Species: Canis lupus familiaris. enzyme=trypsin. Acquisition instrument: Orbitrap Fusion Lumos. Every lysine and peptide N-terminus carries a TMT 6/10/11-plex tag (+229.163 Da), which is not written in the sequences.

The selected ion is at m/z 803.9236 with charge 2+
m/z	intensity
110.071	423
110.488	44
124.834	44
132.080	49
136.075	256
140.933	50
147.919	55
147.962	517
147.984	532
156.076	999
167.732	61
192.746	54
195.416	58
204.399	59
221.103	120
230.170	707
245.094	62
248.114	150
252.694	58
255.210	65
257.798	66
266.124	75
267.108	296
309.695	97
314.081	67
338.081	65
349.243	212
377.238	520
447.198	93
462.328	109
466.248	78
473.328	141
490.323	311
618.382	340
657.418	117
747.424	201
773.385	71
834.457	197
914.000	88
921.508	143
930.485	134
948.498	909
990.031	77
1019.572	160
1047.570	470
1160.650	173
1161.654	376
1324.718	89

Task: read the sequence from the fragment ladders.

The precursor has m/z 803.9236 and charge 2+, which gives a neutral mass of 1605.833 Da.

The b-ion series, read from the N-terminus, with a start of 1.007 (one proton):
b1 377.238: +376.231 = F with the terminal +229.16
b2 490.323: +113.085 = L/I
b3 618.382: +128.059 = Q
b4 747.424: +129.042 = E
b5 834.457: +87.033 = S
b6 948.498: +114.041 = N
b7 1047.570: +99.072 = V
b8 1160.650: +113.080 = L/I
Step from the last b ion to MH+ less water: 428.18 = a gap (residues unknown)

Combined: FLQESNVL{428.18}. These steps give only the mass of each gap. L is written for L/I.

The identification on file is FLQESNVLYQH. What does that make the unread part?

- YQH: calculated 428.181, observed 428.18
The whole peptide comes to 1605.835 Da, against 1605.833 measured.

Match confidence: secure
Peak labels:
y1: 156.076
b6: 948.498
tag ion: 230.170
b1: 377.238
b7: 1047.570
immonium H: 110.071
b3: 618.382
b2: 490.323
y2-17: 267.108
immonium Y: 136.075
a1: 349.243
b4: 747.424
b5: 834.457
b8: 1160.650
a7: 1019.572
b6-18: 930.485
a2: 462.328
y3: 447.198
y2-18: 266.124